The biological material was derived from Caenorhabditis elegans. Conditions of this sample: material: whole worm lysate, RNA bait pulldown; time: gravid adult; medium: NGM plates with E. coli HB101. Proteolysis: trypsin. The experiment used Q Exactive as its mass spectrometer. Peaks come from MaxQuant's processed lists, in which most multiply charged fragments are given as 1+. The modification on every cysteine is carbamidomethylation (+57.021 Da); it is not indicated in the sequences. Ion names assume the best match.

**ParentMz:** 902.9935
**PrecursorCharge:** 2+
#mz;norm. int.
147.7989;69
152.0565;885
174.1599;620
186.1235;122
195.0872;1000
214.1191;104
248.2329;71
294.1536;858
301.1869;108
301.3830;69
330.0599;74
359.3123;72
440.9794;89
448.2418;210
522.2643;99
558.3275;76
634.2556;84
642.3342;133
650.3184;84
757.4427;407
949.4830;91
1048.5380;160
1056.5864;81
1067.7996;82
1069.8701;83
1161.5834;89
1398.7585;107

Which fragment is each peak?
195.0872: b2; 294.1536: b3; 448.2418: y4; 522.2643: b5; 650.3184: b6; 757.4427: y7; 949.4830: b9; 1048.5380: b10; 1056.5864: y10; 1398.7585: y13

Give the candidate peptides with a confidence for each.
1) GHVIDQVAEVPLVVSDK	0.99

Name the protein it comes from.
Large ribosomal subunit protein uL4 (rpl-4, O02056), residues 140 to 156.

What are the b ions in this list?
b2, b3, b5, b6, b9 and b10.

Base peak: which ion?
m/z 195.0872 represents b2, namely the first 2 residues (GH), charge 1+.